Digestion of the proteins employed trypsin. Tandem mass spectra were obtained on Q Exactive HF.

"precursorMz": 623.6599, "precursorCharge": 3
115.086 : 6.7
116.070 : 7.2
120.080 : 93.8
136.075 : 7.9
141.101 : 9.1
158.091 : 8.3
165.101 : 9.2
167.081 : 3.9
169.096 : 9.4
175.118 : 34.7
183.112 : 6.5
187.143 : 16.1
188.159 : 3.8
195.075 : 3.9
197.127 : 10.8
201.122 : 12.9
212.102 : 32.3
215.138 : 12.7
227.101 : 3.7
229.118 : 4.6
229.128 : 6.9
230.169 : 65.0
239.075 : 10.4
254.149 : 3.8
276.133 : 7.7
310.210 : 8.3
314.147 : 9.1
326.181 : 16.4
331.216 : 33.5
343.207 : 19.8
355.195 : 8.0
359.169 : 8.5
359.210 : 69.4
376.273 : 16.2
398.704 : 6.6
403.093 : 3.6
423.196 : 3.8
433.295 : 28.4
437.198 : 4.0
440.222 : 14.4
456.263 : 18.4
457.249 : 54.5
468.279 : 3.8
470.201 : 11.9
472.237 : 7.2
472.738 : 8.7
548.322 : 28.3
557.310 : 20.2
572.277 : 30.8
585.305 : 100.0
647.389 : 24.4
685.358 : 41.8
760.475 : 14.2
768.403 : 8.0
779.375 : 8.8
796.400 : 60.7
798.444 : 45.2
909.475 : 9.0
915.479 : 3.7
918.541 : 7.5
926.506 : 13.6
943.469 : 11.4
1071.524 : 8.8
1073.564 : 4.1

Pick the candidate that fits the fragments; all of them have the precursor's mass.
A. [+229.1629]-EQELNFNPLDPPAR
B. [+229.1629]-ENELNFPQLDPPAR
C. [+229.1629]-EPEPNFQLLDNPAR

Option: C; peptide: [+229.1629]-EPEPNFQLLDNPAR.

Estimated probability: 99%
Explained peaks:
imm. F	120.080
internal PA-CO	141.101
y1-NH3	158.091
internal PA	169.096
y1	175.118
internal LD-CO	201.122
internal PN	212.102
internal PE	227.101
internal LD	229.118
y4++	229.128
cleaved tag	230.169
internal FQ	276.133
y3-NH3	326.181
a1	331.216
y3	343.207
internal PNF	359.169
b1	359.210
y4-NH3	440.222
b2	456.263
y4	457.249
a3	557.310
y5	572.277
b3	585.305
y6	685.358
a5	768.403
b5-NH3	779.375
b5	796.400
y7	798.444
y8-NH3	909.475
y8	926.506
b6	943.469
b7	1071.524
y9	1073.564